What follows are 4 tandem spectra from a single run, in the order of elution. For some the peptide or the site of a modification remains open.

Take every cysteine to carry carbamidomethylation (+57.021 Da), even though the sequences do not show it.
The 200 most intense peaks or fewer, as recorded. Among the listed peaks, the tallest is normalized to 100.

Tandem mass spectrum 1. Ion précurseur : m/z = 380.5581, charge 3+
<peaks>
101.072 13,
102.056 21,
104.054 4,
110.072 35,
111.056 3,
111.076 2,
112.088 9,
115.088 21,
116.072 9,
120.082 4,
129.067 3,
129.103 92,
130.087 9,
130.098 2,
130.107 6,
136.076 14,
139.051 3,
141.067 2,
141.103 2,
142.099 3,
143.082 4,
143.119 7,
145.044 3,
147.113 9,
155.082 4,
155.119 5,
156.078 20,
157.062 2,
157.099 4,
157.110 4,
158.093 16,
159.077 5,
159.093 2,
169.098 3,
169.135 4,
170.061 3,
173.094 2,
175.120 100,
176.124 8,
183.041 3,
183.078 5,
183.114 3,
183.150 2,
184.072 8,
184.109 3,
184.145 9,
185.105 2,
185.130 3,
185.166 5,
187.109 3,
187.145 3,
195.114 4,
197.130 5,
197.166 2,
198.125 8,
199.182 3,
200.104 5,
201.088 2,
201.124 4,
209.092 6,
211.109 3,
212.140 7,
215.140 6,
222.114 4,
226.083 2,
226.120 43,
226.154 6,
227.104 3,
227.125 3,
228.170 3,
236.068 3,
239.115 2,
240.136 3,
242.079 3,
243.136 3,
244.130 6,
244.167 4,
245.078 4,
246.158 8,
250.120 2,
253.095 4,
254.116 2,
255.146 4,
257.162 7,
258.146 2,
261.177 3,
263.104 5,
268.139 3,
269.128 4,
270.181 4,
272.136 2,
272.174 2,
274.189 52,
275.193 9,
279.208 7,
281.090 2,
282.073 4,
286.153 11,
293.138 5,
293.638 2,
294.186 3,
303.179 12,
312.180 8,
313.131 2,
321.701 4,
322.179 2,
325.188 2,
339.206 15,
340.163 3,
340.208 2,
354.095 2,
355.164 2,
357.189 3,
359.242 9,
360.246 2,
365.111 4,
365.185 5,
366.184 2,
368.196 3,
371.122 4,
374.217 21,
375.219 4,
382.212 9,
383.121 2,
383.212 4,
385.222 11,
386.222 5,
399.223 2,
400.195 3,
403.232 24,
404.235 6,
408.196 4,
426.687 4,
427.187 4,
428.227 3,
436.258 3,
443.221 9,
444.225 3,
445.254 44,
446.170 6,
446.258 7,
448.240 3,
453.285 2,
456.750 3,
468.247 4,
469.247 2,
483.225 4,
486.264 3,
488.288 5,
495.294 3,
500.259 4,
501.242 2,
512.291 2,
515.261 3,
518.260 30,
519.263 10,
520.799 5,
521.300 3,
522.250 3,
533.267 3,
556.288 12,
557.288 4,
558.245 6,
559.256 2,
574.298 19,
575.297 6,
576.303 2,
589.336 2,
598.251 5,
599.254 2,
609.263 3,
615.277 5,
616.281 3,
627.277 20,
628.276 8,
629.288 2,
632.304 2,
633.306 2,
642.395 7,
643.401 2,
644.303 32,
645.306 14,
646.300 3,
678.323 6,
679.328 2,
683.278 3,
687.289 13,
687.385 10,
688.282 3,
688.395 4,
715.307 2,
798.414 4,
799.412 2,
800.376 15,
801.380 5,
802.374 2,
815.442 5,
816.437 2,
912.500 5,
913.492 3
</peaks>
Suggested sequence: VKPQLEAAQR
Assignment confidence: 0.99
Peak assignments: 101.072: imm Q; 102.056: imm E; 112.088: imm R-NH3; 157.110: y1-H2O+; 158.093: y1-NH3+; 175.120: y1+; 176.124: y1+ 13C; 228.170: b2+; 286.153: y2-NH3+; 303.179: y2+; 339.206: b6-H2O++; 357.189: y3-NH3+; 374.217: y3+; 375.219: y3+ 13C; 399.223: y7-H2O++; 428.227: y4-NH3+; 436.258: b4-NH3+; 445.254: y4+; 446.258: y4+ 13C; 448.240: y8-NH3++; 453.285: b4+; 456.750: y8++; 468.247: internal PQLE; 469.247: internal PQLE 13C; 520.799: y9++; 521.300: y9++ 13C; 556.288: y5-H2O+; 557.288: y5-H2O+ 13C; 574.298: y5+; 575.297: y5+ 13C; 576.303: y5+ 13C2; 687.385: y6+; 798.414: y7-NH3+; 799.412: y7-NH3+ 13C; 815.442: y7+; 912.500: y8+

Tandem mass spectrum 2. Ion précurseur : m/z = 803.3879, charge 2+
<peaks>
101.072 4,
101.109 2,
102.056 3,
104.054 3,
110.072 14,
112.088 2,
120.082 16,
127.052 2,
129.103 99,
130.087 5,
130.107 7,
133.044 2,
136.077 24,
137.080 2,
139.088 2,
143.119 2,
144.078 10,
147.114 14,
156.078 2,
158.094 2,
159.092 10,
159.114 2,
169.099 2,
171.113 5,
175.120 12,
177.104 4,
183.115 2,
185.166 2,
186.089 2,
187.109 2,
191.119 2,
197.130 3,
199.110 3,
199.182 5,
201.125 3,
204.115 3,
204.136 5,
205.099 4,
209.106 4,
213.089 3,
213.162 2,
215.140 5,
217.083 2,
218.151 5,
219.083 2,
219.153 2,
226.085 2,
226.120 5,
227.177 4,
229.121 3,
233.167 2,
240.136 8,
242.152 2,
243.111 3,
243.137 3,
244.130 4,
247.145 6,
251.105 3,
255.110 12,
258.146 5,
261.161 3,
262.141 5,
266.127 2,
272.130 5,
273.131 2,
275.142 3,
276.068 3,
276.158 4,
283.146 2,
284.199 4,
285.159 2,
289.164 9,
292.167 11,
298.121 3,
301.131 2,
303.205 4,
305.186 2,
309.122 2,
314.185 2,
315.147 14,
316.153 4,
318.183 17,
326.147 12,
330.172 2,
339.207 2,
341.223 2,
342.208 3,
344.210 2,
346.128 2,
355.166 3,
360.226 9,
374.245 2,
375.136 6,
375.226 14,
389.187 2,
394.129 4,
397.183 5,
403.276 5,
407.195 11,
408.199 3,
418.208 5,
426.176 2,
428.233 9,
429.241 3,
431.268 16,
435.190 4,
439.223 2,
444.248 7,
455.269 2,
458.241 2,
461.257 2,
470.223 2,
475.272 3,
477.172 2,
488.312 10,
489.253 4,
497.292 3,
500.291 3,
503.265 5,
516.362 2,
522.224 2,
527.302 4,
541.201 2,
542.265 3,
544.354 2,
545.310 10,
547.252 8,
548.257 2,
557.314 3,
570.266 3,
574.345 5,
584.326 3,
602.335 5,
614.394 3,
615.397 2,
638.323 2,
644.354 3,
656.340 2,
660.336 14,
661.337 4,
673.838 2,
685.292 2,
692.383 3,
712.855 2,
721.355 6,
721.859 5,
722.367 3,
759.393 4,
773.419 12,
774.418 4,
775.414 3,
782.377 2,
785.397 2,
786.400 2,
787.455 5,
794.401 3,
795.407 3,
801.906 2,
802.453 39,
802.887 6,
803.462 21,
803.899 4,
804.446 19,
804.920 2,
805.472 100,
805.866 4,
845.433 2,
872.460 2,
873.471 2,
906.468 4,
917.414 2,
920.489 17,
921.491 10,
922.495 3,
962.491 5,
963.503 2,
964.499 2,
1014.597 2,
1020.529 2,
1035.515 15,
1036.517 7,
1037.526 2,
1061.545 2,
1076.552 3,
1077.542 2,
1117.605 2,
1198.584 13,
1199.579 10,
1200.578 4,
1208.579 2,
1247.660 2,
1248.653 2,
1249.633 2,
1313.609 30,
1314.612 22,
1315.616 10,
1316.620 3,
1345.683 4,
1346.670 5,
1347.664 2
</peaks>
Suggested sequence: YKDYDFIIEENR picked at isotope +1
Assignment confidence: 0.99
Peak assignments: 101.109: imm K; 102.056: imm E; 112.088: imm R-NH3; 120.082: imm F; 136.077: imm Y; 137.080: imm Y 13C; 158.094: y1-NH3+; 175.120: y1+; 275.142: b2-NH3+; 289.164: y2+; 292.167: b2+; 374.245: internal FII; 389.187: b3-H2O+; 394.129: internal DYD; 407.195: b3+; 408.199: b3+ 13C; 418.208: y3+; 522.224: internal KDYD; 547.252: y4+; 548.257: y4+ 13C; 660.336: y5+; 661.337: y5+ 13C; 685.292: b5+; 721.355: y11++; 721.859: y11++ 13C; 773.419: y6+; 774.418: y6+ 13C; 802.887: precursor++; 920.489: y7+; 921.491: y7+ 13C; 922.495: y7+ 13C2; 1035.515: y8+; 1036.517: y8+ 13C; 1037.526: y8+ 13C2; 1198.584: y9+; 1199.579: y9+ 13C; 1200.578: y9+ 13C2; 1313.609: y10+; 1314.612: y10+ 13C; 1315.616: y10+ 13C2; 1316.620: y10+ 13C3

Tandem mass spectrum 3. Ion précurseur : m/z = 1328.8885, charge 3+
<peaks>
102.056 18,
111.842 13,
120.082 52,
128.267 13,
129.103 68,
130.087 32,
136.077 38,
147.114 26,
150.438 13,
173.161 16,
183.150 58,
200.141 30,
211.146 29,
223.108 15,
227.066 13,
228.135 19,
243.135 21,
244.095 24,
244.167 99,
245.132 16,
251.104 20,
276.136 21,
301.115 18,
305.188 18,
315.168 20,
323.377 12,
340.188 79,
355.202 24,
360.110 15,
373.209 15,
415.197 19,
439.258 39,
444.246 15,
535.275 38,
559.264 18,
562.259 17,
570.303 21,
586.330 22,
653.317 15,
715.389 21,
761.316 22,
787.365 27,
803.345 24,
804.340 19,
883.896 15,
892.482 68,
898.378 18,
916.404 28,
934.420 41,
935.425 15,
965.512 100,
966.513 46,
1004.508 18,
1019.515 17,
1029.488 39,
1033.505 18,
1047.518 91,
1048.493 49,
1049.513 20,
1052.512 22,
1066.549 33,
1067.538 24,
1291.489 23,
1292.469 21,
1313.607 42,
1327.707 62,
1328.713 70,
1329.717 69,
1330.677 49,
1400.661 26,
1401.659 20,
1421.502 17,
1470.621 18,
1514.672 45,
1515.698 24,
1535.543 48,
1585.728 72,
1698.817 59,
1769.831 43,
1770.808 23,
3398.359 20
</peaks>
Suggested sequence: EGKFDDEILPIEVFQEDEDAEDEDEDEDEDAEPK picked at isotope +1
Assignment confidence: 0.80
Alternatives: EGKFDDEILPIEVFQ[Deamidated]EDEDAEDEDEDEDEDAEPK 0.10
Either deamidation, or the instrument picked a heavier isotope.
Peak assignments under the best match: 102.056: a1+; 120.082: imm F; 129.103: y1-H2O+; 130.087: y1-NH3+; 147.114: y1+; 223.108: b4-NH3++; 244.167: y2+; 315.168: b3+; 340.188: internal PIE; 355.202: y3-H2O+; 373.209: y3+; 439.258: internal PIEV; 444.246: y4+; 586.330: internal PIEVF; 803.345: y7+; 916.404: b8-H2O+; 934.420: b8+; 935.425: b8+ 13C; 1029.488: b9-H2O+; 1291.489: y11+

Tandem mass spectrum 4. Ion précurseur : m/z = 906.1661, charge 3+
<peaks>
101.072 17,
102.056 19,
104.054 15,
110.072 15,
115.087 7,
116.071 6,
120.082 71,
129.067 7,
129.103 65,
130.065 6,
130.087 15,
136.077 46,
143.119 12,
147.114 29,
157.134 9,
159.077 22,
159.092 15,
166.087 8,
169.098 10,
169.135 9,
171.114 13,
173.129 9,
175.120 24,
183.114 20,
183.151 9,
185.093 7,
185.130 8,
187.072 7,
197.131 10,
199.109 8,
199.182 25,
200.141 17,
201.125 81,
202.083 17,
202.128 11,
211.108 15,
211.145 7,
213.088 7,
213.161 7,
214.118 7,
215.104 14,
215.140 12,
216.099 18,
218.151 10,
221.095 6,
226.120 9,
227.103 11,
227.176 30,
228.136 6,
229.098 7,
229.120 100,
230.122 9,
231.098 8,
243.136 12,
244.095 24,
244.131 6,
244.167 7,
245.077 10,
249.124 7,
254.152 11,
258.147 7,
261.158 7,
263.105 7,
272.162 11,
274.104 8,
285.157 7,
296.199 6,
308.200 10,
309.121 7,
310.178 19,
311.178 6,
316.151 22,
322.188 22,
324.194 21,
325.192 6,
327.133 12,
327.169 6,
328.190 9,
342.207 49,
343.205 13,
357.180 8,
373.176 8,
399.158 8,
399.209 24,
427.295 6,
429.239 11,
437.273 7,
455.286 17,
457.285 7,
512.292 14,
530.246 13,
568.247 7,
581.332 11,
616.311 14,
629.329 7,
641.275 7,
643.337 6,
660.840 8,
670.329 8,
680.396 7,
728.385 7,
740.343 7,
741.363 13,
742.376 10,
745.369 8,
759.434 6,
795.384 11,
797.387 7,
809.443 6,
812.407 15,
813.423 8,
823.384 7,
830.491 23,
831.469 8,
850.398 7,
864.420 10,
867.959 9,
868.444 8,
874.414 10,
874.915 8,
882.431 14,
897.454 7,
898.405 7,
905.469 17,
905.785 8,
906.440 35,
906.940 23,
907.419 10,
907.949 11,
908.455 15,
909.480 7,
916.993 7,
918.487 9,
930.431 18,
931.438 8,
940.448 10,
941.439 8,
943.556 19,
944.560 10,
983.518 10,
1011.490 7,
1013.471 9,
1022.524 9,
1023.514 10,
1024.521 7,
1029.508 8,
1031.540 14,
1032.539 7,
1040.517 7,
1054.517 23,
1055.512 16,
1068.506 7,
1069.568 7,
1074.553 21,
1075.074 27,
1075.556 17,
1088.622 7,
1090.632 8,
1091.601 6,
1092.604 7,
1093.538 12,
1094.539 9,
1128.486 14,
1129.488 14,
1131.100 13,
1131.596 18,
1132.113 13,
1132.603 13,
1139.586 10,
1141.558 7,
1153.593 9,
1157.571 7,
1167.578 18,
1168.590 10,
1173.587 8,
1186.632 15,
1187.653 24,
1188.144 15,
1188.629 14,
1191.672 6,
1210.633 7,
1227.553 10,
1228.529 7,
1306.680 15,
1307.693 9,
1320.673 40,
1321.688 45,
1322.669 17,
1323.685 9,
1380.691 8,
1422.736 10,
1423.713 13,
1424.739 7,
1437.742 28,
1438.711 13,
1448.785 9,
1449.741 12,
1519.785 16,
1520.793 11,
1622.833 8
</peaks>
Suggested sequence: EVILLSDLVDVAKPGEDIEVTGIYK picked at isotope +1
Assignment confidence: 0.90
Peak assignments: 102.056: a1+; 129.103: y1-H2O+; 130.087: y1-NH3+; 136.077: imm Y; 147.114: y1+; 201.125: a2+; 202.128: a2+ 13C; 211.108: b2-H2O+; 229.120: b2+; 230.122: b2+ 13C; 254.152: internal TGI-H2O; 258.147: internal VTG; 272.162: internal TGI; 310.178: y2+; 311.178: y2+ 13C; 316.151: internal LSD; 324.194: b3-H2O+; 328.190: internal DLV; 342.207: b3+; 427.295: a4+; 429.239: internal LLSD; 437.273: b4-H2O+; 455.286: b4+; 581.332: y5+; 660.840: y12++; 680.396: y6+; 809.443: y7+; 831.469: b16-NH3++; 908.455: y17-NH3++; 916.993: y17++; 1022.524: y19-NH3++; 1074.553: y20++; 1131.100: y21++; 1131.596: y21++ 13C; 1187.653: y22++; 1320.673: y12+; 1321.688: y12+ 13C; 1448.785: y13+; 1519.785: y14+; 1520.793: y14+ 13C

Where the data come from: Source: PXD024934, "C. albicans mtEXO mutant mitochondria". Sample: Candida albicans. Experimental condition: material: isolated mitochondria; extract: FASP trypsin digest. The protein sample was treated with trypsin for digestion. Fragmentation was carried out by HCD, with LTQ Orbitrap Elite as the instrument.